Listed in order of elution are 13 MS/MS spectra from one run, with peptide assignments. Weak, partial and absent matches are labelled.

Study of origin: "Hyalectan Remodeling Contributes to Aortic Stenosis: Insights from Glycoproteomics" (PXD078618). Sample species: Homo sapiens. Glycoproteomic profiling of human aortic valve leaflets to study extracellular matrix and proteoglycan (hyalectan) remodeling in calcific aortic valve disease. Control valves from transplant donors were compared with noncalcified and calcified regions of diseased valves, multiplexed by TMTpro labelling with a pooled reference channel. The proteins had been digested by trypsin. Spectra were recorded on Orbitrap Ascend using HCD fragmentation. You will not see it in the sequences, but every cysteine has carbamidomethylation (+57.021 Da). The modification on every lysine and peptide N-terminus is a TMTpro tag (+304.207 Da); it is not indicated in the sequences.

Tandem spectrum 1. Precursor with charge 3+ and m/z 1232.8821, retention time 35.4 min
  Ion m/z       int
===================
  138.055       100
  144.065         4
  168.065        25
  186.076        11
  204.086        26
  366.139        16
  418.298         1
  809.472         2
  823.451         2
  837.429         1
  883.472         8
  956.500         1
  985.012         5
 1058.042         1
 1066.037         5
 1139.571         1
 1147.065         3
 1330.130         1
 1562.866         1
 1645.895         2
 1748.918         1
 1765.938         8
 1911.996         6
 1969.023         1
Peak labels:
ion	m/z
b(1)	418.298
b(4)	809.472
HexNAc fragment	138.055
HexNAc fragment	144.065
HexNAc-2H2O	168.065
HexNAc-H2O	186.076
HexNAc	204.086
HexHexNAc	366.139
Y1 2+	883.472
Y1+Fuc 2+	956.500
Y2 2+	985.012
Y2+Fuc 2+	1058.042
Y3 2+	1066.037
Y4 2+	1147.065
Y0	1562.866
Y1	1765.938
Y1+Fuc	1911.996
Y2	1969.023
Best candidate: LYLDHNN[Glycan:HexNAc5Hex6Fuc1]LTR
Certainty: 0.90
Alternatives: n/a

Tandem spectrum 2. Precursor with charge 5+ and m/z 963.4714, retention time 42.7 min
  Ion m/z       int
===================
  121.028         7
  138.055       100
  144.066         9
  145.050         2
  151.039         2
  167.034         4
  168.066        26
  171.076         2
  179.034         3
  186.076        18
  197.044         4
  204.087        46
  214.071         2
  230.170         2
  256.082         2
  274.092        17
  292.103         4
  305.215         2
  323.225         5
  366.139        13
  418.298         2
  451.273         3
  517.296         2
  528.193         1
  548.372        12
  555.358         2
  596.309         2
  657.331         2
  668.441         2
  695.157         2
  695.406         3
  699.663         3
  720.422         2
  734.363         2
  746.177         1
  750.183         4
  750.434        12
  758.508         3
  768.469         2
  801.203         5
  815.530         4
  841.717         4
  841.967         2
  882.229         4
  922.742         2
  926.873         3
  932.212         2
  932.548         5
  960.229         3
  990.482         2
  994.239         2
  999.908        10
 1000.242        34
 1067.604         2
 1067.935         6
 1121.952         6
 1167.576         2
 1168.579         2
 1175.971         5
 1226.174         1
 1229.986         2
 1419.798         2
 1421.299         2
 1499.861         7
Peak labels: no ion series assigned
Best candidate: unidentified

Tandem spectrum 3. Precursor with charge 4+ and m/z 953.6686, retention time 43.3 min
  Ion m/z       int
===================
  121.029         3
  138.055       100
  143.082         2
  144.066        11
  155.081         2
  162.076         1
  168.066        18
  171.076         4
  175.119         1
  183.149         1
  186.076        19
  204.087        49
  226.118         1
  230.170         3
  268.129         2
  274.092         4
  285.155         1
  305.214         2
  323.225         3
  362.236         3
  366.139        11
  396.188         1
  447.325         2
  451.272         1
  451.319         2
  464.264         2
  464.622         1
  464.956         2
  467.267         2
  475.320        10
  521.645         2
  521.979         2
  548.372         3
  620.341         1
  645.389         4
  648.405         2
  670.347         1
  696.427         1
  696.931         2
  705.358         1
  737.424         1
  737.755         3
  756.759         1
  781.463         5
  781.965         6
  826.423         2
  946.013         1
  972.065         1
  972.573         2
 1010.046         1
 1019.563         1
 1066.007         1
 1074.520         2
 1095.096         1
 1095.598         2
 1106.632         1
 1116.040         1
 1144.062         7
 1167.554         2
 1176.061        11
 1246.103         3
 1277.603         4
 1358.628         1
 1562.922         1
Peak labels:
ion	m/z
y(1)	175.119
b(1)	362.236
b(5)	826.423
y(9)-NH3	1074.520
HexNAc fragment	138.055
HexNAc fragment	144.066
HexNAc-2H2O	168.066
HexNAc-H2O	186.076
HexNAc	204.087
HexHexNAc	366.139
Y1 2+	1176.061
Y2 2+	1277.603
Y3 2+	1358.628
whole tag	305.214
Best candidate: GTFTDCALAN[Glycan:HexNAc5Hex4]M[Oxidation]TEQIR
Certainty: 0.90
Alternatives: n/a

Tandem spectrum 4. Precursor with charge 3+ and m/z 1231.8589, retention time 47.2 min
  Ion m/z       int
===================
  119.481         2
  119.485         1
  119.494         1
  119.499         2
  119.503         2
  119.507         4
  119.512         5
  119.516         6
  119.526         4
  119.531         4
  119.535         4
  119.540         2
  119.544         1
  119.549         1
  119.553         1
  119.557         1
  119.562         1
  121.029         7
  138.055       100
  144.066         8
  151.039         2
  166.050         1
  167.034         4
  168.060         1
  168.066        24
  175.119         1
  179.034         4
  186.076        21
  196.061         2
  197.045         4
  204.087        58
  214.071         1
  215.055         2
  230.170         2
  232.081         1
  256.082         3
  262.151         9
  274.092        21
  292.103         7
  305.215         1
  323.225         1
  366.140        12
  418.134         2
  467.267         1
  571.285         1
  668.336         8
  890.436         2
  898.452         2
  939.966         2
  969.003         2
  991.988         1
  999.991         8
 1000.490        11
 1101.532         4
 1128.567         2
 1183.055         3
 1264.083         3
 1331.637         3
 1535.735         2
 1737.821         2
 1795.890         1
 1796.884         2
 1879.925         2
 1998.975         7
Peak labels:
ion	m/z
y(1)	175.119
y(2)	262.151
y(5)	571.285
y(6)	668.336
y(10)	1101.532
b(7)	1128.567
HexNAc fragment	138.055
HexNAc fragment	144.066
HexNAc-2H2O	168.066
HexNAc-H2O	186.076
HexNAc	204.087
NeuAc-H2O	274.092
NeuAc	292.103
HexHexNAc	366.140
Y0 2+	898.452
Y1 2+	999.991
Y0	1795.890
Y1	1998.975
whole tag	305.215
Y1 2+ M+1	1000.490
Y0 M+1	1796.884
Best candidate: FENQTGFPPPDSR carrying about 1898 Da of N-glycan of unsettled composition
Certainty: 0.90
Alternatives: n/a

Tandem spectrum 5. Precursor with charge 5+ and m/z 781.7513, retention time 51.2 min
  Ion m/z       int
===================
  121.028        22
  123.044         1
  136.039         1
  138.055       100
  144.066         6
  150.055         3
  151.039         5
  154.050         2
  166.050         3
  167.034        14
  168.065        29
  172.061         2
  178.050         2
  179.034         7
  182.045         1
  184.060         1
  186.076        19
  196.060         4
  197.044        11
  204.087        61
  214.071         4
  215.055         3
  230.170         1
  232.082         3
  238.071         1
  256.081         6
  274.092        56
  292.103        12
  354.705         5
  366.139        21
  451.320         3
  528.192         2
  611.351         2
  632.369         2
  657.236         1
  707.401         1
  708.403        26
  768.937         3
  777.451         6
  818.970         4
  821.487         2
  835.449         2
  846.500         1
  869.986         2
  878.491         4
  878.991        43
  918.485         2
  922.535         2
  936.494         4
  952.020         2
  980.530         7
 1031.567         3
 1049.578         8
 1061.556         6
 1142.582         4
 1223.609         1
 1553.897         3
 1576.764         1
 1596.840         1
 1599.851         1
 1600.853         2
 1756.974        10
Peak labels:
ion	m/z
y(1)	451.320
y(2)	611.351
y(3)	708.403
y(3) 2+	354.705
y(4)	821.487
y(5)	922.535
b(4)	632.369
b(6)	846.500
HexNAc fragment	138.055
HexNAc fragment	144.066
HexNAc-2H2O	168.065
HexNAc-H2O	186.076
HexNAc	204.087
NeuAc-H2O	274.092
NeuAc	292.103
HexHexNAc	366.139
Hex2HexNAc	528.192
HexHexNAcNeuAc	657.236
Y0 2+	777.451
Y1 2+	878.991
Y1+Fuc 2+	952.020
Y2 2+	980.530
Y3 2+	1061.556
Y4 2+	1142.582
Y5 2+	1223.609
Y0	1553.897
Y1	1756.974
Best candidate: GGN[Glycan:HexNAc4Hex5Fuc1NeuAc2]VTLPCK
Certainty: 0.90
Alternatives: n/a

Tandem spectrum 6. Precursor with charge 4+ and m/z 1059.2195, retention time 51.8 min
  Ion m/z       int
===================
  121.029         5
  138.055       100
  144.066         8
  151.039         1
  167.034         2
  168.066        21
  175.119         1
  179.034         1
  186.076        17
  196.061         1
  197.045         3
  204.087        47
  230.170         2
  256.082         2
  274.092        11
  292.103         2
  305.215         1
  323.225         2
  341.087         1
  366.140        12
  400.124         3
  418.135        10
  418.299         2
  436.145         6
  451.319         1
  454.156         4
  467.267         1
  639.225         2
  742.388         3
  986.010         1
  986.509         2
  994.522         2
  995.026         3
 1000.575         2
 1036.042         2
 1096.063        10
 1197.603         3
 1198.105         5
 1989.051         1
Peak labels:
ion	m/z
y(1)	175.119
y(5)	742.388
b(1)	418.299
HexNAc fragment	138.055
HexNAc fragment	144.066
HexNAc-2H2O	168.066
HexNAc-H2O	186.076
HexNAc	204.087
NeuAc-H2O	274.092
NeuAc	292.103
HexHexNAc	366.140
Y0 2+	994.522
Y1 2+	1096.063
Y2 2+	1197.603
whole tag	305.215
Y0 2+ M+1	995.026
Y2 2+ M+1	1198.105
Best candidate: LAN[Glycan:HexNAc5Hex4NeuAc2]LTQGEDQYYLR
Certainty: 0.90
Alternatives: n/a

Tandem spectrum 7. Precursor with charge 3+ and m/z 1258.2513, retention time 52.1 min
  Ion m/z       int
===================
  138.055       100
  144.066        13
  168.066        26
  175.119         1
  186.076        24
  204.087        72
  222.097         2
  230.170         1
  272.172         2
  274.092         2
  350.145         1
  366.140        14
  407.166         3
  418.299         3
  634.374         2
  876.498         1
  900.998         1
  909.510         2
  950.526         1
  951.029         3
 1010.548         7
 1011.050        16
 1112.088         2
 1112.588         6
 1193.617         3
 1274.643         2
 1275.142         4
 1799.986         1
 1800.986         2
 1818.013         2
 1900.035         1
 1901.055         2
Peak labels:
ion	m/z
y(1)	175.119
y(2)	272.172
b(1)	418.299
b(3)	634.374
b(5)	876.498
HexNAc fragment	138.055
HexNAc fragment	144.066
HexNAc-2H2O	168.066
HexNAc-H2O	186.076
HexNAc	204.087
HexHexNAc	366.140
Y1 2+	1010.548
Y2 2+	1112.088
Y1 2+ M+1	1011.050
Y2 2+ M+1	1112.588
Best candidate: ITDIENGSLANIPR carrying about 1956 Da of N-glycan of unsettled composition
Certainty: 0.90
Alternatives: n/a

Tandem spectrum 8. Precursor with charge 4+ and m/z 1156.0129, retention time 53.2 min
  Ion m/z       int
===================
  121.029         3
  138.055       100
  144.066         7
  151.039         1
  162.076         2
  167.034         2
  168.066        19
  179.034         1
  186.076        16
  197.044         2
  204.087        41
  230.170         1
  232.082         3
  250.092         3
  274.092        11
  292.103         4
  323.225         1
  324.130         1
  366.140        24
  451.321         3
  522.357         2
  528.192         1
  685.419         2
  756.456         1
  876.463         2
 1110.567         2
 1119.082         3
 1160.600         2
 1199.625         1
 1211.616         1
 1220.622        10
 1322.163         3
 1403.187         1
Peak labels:
ion	m/z
y(1)	451.321
y(2)	522.357
y(3)	685.419
y(4)	756.456
b(5)	876.463
HexNAc fragment	138.055
HexNAc fragment	144.066
HexNAc-2H2O	168.066
HexNAc-H2O	186.076
HexNAc	204.087
NeuAc-H2O	274.092
NeuAc	292.103
HexHexNAc	366.140
Hex2HexNAc	528.192
Y0 2+	1119.082
Y1 2+	1220.622
Y2 2+	1322.163
Y3 2+	1403.187
Best candidate: VDLEDFENNTAYAK with an N-glycan of about 2384 Da, composition not settled
Certainty: 0.90
Alternatives: n/a

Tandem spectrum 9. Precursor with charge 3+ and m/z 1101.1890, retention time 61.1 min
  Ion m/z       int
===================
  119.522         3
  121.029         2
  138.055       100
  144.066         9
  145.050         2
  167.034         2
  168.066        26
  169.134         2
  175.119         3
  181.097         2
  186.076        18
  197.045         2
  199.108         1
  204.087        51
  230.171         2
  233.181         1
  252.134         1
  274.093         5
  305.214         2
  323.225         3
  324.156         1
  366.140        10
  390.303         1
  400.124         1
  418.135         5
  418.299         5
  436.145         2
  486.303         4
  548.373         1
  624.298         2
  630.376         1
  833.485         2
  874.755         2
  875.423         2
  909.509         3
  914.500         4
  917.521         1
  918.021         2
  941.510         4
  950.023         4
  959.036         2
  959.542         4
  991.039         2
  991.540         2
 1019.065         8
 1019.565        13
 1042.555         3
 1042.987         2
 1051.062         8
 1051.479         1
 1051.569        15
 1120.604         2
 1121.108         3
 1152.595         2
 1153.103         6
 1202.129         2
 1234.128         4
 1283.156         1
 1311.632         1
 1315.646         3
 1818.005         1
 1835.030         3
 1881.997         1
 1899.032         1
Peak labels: no ion series assigned
Best candidate: unassigned

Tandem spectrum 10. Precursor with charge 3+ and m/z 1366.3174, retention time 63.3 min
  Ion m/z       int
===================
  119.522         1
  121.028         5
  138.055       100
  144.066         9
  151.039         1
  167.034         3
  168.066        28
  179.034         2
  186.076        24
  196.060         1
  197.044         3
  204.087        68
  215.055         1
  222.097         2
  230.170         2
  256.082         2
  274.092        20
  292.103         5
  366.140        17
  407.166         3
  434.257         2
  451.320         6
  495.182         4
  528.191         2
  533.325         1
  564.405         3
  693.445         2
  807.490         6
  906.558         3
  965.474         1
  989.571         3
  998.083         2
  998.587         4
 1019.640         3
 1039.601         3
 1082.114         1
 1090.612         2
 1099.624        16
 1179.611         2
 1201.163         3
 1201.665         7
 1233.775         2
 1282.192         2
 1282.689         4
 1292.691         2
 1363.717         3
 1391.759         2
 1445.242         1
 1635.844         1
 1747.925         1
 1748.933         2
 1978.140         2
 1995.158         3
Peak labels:
ion	m/z
y(1)	451.320
y(2)	564.405
y(3)	693.445
y(4)	807.490
y(5)	906.558
y(6)	1019.640
y(8)	1233.775
b(1)	434.257
b(2)	533.325
HexNAc fragment	138.055
HexNAc fragment	144.066
HexNAc-2H2O	168.066
HexNAc-H2O	186.076
HexNAc	204.087
HexHexNAc	366.140
Hex2HexNAc	528.191
Y0 2+	998.083
Y1 2+	1099.624
Y2 2+	1201.163
Y3 2+	1282.192
Y0	1995.158
Y0 2+ M+1	998.587
Y2 2+ M+1	1201.665
Y3 2+ M+1	1282.689
Best candidate: EVNDTLLVNELK with an N-glycan of about 2102 Da, composition not settled
Certainty: 0.90
Alternatives: n/a

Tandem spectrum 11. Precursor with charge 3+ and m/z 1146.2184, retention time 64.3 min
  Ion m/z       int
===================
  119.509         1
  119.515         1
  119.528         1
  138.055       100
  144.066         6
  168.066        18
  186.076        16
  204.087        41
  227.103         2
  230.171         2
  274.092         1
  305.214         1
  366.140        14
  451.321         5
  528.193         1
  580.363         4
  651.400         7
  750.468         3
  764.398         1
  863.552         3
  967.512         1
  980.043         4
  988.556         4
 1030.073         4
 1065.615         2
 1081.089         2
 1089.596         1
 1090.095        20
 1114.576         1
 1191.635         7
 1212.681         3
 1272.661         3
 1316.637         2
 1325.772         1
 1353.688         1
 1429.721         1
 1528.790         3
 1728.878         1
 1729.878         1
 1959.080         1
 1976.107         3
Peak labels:
ion	m/z
y(1)	451.321
y(2)	580.363
y(3)	651.400
y(4)	750.468
y(5)	863.552
y(7)	1065.615
y(8)	1212.681
y(9)	1325.772
HexNAc fragment	138.055
HexNAc fragment	144.066
HexNAc-2H2O	168.066
HexNAc-H2O	186.076
HexNAc	204.087
HexHexNAc	366.140
Hex2HexNAc	528.193
Y0 2+	988.556
Y1 2+	1090.095
Y2 2+	1191.635
Y3 2+	1272.661
Y4 2+	1353.688
Y0	1976.107
whole tag	305.214
Best candidate: N[Glycan:HexNAc4Hex4]MTLFSDLVAEK
Certainty: 0.90
Alternatives: n/a

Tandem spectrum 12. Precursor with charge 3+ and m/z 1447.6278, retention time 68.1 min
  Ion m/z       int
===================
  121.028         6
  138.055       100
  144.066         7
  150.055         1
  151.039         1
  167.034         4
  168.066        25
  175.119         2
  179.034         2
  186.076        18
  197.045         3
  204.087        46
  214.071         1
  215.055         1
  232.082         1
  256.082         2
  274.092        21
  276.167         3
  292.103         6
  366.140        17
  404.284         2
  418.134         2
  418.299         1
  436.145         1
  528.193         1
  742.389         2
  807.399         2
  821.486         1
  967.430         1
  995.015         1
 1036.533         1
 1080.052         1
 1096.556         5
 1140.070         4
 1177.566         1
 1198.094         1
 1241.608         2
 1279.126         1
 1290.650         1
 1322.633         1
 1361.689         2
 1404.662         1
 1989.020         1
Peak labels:
ion	m/z
y(1)	175.119
y(2)	276.167
b(1)	404.284
b(4)	807.399
b(5)	967.430
b(7)	1177.566
b(8)	1290.650
b(9)	1361.689
HexNAc fragment	138.055
HexNAc fragment	144.066
HexNAc-2H2O	168.066
HexNAc-H2O	186.076
HexNAc	204.087
HexHexNAc	366.140
Hex2HexNAc	528.193
Y1 2+	1140.070
Y2 2+	1241.608
Y3 2+	1322.633
Best candidate: VCQDCPLLAPLNDTR with an N-glycan of about 2264 Da, composition not settled, taking the precursor as the M+1 isotope peak
Certainty: 0.90
Alternatives: n/a

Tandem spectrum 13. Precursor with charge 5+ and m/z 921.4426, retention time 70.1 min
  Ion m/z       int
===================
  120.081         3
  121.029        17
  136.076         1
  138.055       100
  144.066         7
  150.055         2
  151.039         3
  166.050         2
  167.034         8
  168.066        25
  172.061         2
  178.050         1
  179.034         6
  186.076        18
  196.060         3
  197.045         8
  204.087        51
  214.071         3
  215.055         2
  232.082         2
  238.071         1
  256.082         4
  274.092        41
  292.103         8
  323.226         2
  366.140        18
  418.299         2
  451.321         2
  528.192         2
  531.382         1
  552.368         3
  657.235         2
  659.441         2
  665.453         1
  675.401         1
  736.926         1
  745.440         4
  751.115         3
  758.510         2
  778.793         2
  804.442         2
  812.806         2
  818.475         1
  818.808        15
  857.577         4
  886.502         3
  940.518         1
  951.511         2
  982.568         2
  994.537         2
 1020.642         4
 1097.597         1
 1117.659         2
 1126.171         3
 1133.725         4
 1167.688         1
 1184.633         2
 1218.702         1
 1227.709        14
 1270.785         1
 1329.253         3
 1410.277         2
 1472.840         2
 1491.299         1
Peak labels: no ion series assigned
Best candidate: unidentified